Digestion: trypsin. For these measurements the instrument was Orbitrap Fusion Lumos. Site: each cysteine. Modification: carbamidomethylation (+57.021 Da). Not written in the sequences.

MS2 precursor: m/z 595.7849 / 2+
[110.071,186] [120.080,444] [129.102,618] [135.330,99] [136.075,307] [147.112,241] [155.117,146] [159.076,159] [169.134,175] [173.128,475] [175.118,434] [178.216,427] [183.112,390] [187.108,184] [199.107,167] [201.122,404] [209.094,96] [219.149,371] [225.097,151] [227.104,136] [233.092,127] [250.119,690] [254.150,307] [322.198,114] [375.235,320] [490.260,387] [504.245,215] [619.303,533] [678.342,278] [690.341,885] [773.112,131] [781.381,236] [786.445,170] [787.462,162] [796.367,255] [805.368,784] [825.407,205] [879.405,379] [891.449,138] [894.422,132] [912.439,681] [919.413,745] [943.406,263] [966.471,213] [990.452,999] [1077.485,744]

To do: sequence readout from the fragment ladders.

Since the precursor at m/z 595.7849 has charge 2+, its neutral mass is 1189.555 Da.

y ladder as read from the C-terminus, with water plus a proton (19.018) as the base:
y1 175.118: +156.100 = R
y3 375.235: +200.117 = possibly L/I + S, or T + V
y4 490.260: +115.025 = D
y5 619.303: +129.043 = E
y6 690.341: +71.038 = A
y7 805.368: +115.027 = D
y8 919.413: +114.045 = N
y9 990.452: +71.039 = A
y10 1077.485: +87.033 = S
The last y ion falls 113.08 short of MH+, which corresponds to L/I

Putting the steps together: LSANDAED<200.117>R. This is not a full sequence. Any L could be I.

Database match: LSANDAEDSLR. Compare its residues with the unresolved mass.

SL accounts for the 200.117 gap (calc. 200.116).
The whole peptide comes to 1189.557 Da, against 1189.555 measured.

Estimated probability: 99%
Annotated peaks: internal SA (159.076) | a2 (173.128) | y1 (175.118) | b2-H2O (183.112) | b2 (201.122) | b3-H2O (254.150) | y3 (375.235) | y4 (490.260) | y5 (619.303) | y6 (690.341) | y7 (805.368) | y8 (919.413) | y9 (990.452) | y10 (1077.485)